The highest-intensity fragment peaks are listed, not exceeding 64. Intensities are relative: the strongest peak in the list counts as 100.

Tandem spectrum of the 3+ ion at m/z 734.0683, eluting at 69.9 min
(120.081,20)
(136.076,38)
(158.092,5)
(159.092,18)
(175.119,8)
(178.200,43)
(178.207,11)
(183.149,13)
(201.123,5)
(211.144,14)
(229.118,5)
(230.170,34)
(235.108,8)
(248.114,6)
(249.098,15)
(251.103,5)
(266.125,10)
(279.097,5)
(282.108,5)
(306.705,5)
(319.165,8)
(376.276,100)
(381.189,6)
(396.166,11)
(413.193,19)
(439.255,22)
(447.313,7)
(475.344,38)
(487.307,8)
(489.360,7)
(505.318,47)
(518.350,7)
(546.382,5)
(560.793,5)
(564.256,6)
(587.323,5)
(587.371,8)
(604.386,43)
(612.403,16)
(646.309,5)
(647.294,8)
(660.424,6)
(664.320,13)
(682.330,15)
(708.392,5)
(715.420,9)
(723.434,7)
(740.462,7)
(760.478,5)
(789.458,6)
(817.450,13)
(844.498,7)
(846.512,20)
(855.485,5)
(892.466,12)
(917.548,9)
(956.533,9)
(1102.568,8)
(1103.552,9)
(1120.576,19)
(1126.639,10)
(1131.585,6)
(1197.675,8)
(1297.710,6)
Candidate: QHFPATPLLDYALEVEK[TMT6plex]
Match probability: 0.99
Calculated monoisotopic mass: 2199.1779 Da
Precursor error: +2.4 ppm
Intensity explained: 64%
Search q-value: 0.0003
Species: Mus musculus
Observed mass: 2199.183 Da
Fragment matches: F immonium (120.081), Y immonium (136.076), internal PL-CO (183.149), internal LD-CO (201.123), internal PL (211.144), internal LD (229.118), tag ion (230.170), internal YA (235.108), b2-H2O (248.114), b2-NH3 (249.098), internal DY-CO (251.103), b2 (266.125), internal DY (279.097), y1 (376.276), b7-H2O++ (381.189), b3-NH3 (396.166), b3 (413.193), internal PLLD (439.255), y2-H2O (487.307), y2 (505.318), b10++ (560.793), b5-NH3 (564.256), y3 (604.386), b6-H2O (664.320), b6 (682.330), y4-H2O (715.420), y5 (846.512), b8 (892.466), y6 (917.548), b10-H2O (1102.568), b10-NH3 (1103.552), b10 (1120.576)

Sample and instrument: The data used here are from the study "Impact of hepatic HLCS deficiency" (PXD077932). Organism(s): Mus musculus. Proteolysis: trypsin. The mass spectrometer used was Orbitrap Fusion Lumos, with HCD as the fragmentation method.